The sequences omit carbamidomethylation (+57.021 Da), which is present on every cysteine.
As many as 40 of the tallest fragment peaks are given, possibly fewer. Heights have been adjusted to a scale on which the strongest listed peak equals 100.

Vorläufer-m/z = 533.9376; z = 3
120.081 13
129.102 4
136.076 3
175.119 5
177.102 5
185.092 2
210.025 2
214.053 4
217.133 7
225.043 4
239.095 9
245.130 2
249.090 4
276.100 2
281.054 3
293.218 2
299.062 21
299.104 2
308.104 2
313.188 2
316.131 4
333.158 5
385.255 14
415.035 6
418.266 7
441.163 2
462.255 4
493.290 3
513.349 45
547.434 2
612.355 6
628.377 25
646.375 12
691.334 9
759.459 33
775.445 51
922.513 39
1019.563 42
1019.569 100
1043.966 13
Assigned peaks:
120.081: imm(F)
175.119: y1
185.092: b2-CH4SO
217.133: internal FP-CO
245.130: internal FP
249.090: b2
276.100: internal M[+15.9949]Q
385.255: y3
513.349: y4
628.377: y5
775.445: y6
922.513: y7
1019.569: y8
Putative peptide: TM[+15.9949]QGFPFFDKPIR
Confidence: 0.99
Modifications: oxidation on M2
Calculated mass: 1598.7915 Da
Backbone bonds with an ion: 8 of 12
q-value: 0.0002
Residues the ladder does not order: T1-M2, Q3-F5, P11-I12

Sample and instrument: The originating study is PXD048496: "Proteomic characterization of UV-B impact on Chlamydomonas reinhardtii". Sample organism: Chlamydomonas reinhardtii. The study examines how UV-B exposure changes the proteome of the green alga Chlamydomonas reinhardtii, with attention to photoprotection and light-harvesting complex proteins. Cells were exposed to UV-B or kept under a UV-B-blocking filter, both under dim white light, for 16 h, in three biological replicates each. The sample: material: cells, membrane-enriched pellet; treatment: UV-B; time: 16 h; medium: High Salt Medium. Protease for the digest: trypsin. The spectra were recorded on Q Exactive HF.